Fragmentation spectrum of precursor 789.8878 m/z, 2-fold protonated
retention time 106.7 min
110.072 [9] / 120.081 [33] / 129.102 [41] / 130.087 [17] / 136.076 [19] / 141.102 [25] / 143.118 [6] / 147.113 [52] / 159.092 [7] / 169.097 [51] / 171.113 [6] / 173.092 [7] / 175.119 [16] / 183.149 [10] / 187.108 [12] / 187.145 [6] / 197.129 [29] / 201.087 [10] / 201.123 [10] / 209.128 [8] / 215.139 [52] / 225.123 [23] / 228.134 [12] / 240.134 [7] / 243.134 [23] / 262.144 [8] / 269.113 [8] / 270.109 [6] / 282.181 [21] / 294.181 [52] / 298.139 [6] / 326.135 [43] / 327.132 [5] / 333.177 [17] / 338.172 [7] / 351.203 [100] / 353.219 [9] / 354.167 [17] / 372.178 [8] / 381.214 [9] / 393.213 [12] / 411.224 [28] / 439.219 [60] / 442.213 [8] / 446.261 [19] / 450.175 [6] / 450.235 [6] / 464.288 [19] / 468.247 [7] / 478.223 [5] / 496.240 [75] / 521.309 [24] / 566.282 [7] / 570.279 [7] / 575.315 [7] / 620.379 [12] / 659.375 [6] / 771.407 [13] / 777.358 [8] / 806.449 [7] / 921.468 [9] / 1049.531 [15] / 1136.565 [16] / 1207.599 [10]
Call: ELEASGADFNVIADK
How sure: 0.99
Modifications: none | Chemical formula: C68H107N17O26 | Monoisotopic mass: 1577.7573 Da | Bond coverage: 11 of 14 | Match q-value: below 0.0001 | Species: Caenorhabditis elegans | Stretches of unproven order: E1-L2, G6-A7, N10-V11
Annotation:
147.113  y1
262.144  y2
333.177  y3
446.261  y4
659.375  y6
806.449  y7
921.468  y8
1049.531  y10
1136.565  y11
1207.599  y12
243.134  b2
372.178  b3
129.102  y1-H2O
130.087  y1-NH3
225.123  b2-H2O
354.167  b3-H2O
215.139  a2
120.081  immonium F

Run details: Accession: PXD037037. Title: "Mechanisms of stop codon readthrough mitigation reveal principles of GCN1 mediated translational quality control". Organisms in this study: Caenorhabditis elegans and Homo sapiens. Peptides were generated by digestion with trypsin. The spectra come from Q Exactive HF, and fragmentation was by HCD.